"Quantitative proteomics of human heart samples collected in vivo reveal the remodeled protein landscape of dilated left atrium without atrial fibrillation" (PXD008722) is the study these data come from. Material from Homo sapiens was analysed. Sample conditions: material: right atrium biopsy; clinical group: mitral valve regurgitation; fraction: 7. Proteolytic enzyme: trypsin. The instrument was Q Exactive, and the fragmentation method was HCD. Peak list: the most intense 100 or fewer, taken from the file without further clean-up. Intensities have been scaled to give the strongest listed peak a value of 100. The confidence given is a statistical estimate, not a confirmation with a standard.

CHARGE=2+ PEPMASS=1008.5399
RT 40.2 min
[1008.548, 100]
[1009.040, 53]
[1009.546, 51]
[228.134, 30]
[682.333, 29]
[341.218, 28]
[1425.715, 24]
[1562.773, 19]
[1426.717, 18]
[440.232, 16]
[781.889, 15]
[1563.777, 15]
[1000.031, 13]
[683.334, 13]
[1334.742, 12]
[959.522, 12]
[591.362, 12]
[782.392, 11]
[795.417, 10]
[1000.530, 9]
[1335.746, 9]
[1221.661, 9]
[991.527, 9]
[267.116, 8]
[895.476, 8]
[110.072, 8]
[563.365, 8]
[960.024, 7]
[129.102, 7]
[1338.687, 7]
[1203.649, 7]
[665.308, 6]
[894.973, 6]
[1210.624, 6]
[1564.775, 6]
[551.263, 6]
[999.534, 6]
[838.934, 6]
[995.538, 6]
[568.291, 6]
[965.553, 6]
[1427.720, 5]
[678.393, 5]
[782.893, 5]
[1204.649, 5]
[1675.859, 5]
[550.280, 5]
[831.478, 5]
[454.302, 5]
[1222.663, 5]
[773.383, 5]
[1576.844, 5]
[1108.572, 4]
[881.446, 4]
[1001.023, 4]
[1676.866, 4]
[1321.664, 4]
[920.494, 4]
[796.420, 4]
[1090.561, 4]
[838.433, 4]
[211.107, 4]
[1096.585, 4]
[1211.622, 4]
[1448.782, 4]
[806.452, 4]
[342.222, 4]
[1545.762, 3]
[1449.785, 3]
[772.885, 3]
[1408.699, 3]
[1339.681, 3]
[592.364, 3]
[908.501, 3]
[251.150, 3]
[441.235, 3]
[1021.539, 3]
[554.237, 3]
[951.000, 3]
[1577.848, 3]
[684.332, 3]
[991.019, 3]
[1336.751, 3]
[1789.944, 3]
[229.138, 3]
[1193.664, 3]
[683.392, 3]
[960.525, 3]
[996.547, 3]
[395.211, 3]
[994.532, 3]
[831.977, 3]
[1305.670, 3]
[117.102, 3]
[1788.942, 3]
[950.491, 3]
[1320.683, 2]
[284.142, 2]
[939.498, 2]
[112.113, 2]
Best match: unidentified
Neutral mass: 2015.065 Da